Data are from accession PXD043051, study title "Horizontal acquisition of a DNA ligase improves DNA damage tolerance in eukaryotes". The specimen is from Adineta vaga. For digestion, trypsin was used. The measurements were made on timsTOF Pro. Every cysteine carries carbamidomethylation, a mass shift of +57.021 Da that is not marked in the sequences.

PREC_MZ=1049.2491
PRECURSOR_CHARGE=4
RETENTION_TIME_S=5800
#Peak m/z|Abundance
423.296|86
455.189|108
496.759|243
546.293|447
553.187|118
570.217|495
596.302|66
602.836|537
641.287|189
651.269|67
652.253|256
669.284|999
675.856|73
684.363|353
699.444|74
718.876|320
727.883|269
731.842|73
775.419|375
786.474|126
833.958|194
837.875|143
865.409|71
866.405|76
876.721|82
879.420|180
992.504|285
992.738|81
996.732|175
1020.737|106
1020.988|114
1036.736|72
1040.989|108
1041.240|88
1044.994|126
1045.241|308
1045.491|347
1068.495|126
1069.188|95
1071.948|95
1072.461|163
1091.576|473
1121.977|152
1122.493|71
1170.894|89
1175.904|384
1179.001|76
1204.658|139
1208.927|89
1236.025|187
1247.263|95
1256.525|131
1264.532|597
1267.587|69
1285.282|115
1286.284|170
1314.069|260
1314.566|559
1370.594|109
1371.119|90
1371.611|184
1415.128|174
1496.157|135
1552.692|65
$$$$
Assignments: 865.41 y7 | 731.84 y12^2 | 837.88 y14^2 | 1071.95 y18^2 | 1179.00 y20^2 | 1236.03 y21^2 | 1264.53 y22^2 | 1314.07 y23^2 | 1175.90 y31^3 | 1208.93 y32^3 | 1247.26 y33^3 | 1285.28 y34^3 | 455.19 b4 | 570.22 b5 | 669.28 b6 | 879.42 b8 | 992.50 b9 | 1091.58 b10 | 1204.66 b11 | 553.19 b5-17 | 651.27 b6-18 | 652.25 b6-17 | 641.29 a6 | 1044.99 precursor-17^4 | 423.30 internal VPLL | 699.44 internal PLLVIY | 866.41 y7 iso1 | 1045.24 precursor-17^4 iso1 | 1045.49 precursor-17^4 iso2 | 1314.57 y23^2 iso1
Candidate peptides:
1. DPQNDVPLLVIYSLVGNDVCNGHPDTLDHMTTVEEMR	favoured
2. PDQNDVPLLVIYSLVGNDVCNGHPDTLDHMTTVEEMR	outside chance
Measured neutral mass: 4192.967 Da